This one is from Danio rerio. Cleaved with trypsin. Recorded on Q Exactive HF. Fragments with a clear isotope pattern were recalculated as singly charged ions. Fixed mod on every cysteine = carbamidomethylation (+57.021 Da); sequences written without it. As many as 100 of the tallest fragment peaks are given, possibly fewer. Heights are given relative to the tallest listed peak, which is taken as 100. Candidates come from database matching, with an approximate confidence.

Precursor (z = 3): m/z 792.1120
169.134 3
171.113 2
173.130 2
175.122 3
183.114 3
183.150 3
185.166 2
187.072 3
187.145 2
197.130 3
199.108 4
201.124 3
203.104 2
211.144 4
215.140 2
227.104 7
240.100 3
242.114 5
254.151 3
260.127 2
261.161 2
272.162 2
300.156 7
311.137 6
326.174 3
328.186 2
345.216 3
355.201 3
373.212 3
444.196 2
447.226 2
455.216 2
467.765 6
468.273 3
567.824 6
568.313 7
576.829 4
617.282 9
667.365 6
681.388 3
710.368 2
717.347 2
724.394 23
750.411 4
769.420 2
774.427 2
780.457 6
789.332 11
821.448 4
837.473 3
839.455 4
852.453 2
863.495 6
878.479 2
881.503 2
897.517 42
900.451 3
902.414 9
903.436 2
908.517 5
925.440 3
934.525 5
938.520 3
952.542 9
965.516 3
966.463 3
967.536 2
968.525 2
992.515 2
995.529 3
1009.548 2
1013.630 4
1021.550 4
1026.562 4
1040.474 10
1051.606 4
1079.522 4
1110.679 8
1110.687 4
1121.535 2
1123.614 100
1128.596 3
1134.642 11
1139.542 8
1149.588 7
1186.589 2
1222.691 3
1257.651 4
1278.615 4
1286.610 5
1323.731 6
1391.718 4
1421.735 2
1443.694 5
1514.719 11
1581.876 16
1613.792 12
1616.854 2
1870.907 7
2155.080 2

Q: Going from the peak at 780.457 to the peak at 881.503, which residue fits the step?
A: Subtraction gives 101.046, which matches the residue mass of threonine (T) (101.048).

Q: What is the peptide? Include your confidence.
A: IPVEEIVTAVTVPEPIERPSAK [firm]

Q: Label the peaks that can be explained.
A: y(10) at 1123.614; y(8) at 897.517; b(11)-H2O at 1134.642; b(9) at 952.542; b(8)-H2O at 863.495; y(12) at 1323.731; b(7) at 780.457; int. PVEEIV at 667.365; b(9)-H2O at 934.525; b(10) at 1051.606; y(9) at 1026.562; b(2) at 211.144; y(2)-NH3 at 201.124; b(6) at 681.388; int. PVE at 326.174; y(11) at 1222.691; int. TAVT at 373.212; a(2) at 183.150; int. VTA-H2O at 254.151; b(8) at 881.503; y(9)-NH3 at 1009.548; int. VTA at 272.162; int. PVEE at 455.216

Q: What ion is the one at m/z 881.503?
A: m/z 881.503, ion b(8), the first 8 residues (IPVEEIVT), charge 1+.